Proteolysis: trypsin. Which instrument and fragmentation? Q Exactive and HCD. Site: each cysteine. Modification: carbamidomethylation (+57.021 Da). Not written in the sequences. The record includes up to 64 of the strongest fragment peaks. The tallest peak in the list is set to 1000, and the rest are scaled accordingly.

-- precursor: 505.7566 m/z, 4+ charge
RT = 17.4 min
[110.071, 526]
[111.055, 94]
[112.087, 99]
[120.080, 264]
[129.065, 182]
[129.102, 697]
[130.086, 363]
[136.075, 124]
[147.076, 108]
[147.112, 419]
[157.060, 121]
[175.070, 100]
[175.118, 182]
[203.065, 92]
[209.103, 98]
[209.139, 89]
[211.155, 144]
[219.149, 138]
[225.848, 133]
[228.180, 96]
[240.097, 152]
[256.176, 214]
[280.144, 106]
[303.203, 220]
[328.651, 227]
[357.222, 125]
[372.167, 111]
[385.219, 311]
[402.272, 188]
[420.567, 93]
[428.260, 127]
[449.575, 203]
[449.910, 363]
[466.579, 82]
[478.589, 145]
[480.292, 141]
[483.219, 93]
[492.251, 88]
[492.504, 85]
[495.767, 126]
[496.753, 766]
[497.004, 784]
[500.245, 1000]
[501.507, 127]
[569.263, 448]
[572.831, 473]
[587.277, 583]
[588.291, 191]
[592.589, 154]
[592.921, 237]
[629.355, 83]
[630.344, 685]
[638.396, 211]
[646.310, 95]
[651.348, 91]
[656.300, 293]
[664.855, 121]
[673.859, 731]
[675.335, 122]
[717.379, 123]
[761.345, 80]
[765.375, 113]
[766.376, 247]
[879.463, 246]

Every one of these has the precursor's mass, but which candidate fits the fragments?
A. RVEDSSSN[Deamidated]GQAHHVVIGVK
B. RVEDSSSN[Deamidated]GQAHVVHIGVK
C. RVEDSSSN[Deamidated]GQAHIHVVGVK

Option C. Matched b and y ions per candidate: 15 for A, 15 for B and 17 for C.

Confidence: 0.99
Marked peaks: {"500.245": "b4", "673.859": "y13++", "129.102": "y1-H2O", "630.344": "y12++", "587.277": "b5", "110.071": "imm. H", "572.831": "y11++", "569.263": "b5-H2O", "147.112": "y1", "130.086": "y1-NH3", "385.219": "b3", "656.300": "b6-H2O", "120.080": "b2-NH3++", "328.651": "b6-H2O++", "303.203": "y3", "256.176": "b2", "638.396": "y6", "449.575": "y13+++", "402.272": "y4", "478.589": "y14+++", "480.292": "y9++", "501.507": "precursor-NH3++++", "357.222": "a3", "717.379": "y14++", "664.855": "y13-H2O++", "157.060": "internal SS-H2O", "372.167": "b7-H2O++", "147.076": "internal SS-CO", "175.070": "internal SS", "112.087": "imm. R-NH3", "209.103": "internal AH", "228.180": "a2", "420.567": "y12+++", "483.219": "b4-NH3", "203.065": "internal DS", "761.345": "b7"}